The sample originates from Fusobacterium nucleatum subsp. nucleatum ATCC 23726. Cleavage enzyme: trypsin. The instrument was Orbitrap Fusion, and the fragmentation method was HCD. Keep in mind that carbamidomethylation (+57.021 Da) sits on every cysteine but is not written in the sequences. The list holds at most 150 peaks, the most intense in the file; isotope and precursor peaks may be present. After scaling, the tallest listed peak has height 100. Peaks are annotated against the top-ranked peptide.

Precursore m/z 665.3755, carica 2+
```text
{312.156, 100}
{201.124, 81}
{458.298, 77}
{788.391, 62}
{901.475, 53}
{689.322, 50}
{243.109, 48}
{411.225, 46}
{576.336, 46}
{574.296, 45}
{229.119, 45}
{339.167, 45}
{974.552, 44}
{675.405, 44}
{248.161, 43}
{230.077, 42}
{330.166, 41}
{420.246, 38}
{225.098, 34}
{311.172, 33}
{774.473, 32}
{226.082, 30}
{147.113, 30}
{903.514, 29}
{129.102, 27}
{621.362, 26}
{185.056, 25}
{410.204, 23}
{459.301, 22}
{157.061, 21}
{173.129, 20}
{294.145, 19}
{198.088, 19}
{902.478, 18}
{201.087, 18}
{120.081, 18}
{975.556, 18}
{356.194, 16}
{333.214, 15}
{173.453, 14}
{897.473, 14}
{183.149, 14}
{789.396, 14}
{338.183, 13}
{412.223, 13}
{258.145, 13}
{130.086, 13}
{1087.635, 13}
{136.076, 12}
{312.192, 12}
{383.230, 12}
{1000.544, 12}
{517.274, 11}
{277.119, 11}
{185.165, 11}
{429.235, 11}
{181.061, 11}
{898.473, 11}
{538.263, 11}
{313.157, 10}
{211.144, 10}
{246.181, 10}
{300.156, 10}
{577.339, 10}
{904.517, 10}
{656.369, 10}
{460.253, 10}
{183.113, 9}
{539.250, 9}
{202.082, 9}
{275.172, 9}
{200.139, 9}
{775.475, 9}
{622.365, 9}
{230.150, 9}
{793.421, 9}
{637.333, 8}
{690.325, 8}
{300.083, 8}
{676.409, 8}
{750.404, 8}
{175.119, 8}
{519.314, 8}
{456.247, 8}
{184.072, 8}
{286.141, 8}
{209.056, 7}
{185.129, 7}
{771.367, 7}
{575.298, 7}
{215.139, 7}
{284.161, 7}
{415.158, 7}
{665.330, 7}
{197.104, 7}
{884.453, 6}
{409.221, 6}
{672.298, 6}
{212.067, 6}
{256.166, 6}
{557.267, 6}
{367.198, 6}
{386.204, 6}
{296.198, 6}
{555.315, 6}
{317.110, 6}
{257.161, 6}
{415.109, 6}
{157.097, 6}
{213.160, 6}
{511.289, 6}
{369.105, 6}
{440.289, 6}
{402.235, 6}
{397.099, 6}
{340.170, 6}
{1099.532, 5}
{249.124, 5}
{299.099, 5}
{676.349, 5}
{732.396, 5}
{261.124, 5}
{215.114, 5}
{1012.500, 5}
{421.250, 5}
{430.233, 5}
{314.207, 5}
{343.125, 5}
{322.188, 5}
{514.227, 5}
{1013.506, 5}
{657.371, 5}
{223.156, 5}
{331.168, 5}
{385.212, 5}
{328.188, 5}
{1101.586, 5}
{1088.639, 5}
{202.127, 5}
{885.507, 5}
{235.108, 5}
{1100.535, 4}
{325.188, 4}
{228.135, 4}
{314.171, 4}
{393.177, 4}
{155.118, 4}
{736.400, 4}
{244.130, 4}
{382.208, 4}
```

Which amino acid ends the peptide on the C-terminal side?
It is lysine (K).

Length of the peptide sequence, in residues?
13 amino acid residues.

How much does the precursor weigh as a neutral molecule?
The calculation (m/z − 1.00728) × 2 returns 1328.736 Da.

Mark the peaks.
[(147.11, "y1"), (246.18, "y2"), (333.21, "y3"), (420.25, "y4"), (519.31, "y5"), (576.34, "y6"), (675.41, "y7"), (774.47, "y8"), (903.51, "y9"), (974.55, "y10"), (1087.64, "y11"), (243.11, "b2"), (356.19, "b3"), (129.10, "y1-H2O"), (130.09, "y1-NH3"), (402.24, "y4-H2O"), (885.51, "y9-H2O"), (225.10, "b2-H2O"), (226.08, "b2-NH3"), (338.18, "b3-H2O"), (339.17, "b3-NH3"), (409.22, "b4-H2O"), (410.20, "b4-NH3"), (538.26, "b5-H2O"), (539.25, "b5-NH3"), (637.33, "b6-H2O"), (736.40, "b7-H2O"), (793.42, "b8-H2O"), (215.11, "a2"), (656.37, "precursor-H2O^2"), (244.13, "int. GVS"), (256.17, "int. VVG"), (300.16, "int. AEV"), (314.17, "int. IAE"), (328.19, "int. EVV"), (340.17, "b3-NH3 13C"), (421.25, "y4 13C"), (577.34, "y6 13C"), (676.41, "y7 13C"), (775.48, "y8 13C"), (904.52, "y9 13C"), (975.56, "y10 13C"), (1088.64, "y11 13C")]

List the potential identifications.
QNIAEVVGVSSVK
Assignment confidence: 0.99